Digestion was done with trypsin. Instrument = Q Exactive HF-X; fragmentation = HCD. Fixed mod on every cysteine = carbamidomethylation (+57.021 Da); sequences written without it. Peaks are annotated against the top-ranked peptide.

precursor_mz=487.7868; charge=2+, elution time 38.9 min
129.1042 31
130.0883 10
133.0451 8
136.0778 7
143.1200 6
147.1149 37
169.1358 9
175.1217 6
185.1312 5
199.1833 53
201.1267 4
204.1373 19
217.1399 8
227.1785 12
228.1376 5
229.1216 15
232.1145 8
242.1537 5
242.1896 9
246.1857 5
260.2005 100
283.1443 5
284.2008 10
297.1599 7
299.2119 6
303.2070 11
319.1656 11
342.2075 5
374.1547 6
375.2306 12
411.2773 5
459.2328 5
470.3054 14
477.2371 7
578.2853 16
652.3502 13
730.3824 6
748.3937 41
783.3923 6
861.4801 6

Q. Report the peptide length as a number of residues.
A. 10 residues in total.

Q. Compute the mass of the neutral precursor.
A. Applying (m/z − 1.00728) × 2 yields 973.559 Da.

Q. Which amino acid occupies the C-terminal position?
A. Lysine (K)

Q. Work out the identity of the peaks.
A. 147.1149: y(1) +K, 204.1373: y(2) +G, 319.1656: y(3) +N[Deamidated], 477.2371: y(5) +GT, 578.2853: y(6) +T, 748.3937: y(8) +GI, 861.4801: y(9) +I, 227.1785: b(2) +II, 284.2008: b(3) +G, 129.1042: y(1)-H2O, 130.0883: y(1)-NH3, 730.3824: y(8)-H2O, 199.1833: a(2)

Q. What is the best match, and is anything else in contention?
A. IIGITGTN[Deamidated]GK
Probability correct: 99%

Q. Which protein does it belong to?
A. UDP-N-acetylmuramoylalanine--D-glutamate ligase (murD, A0AAW8REG1, Carnobacterium divergens), residues 114 to 123.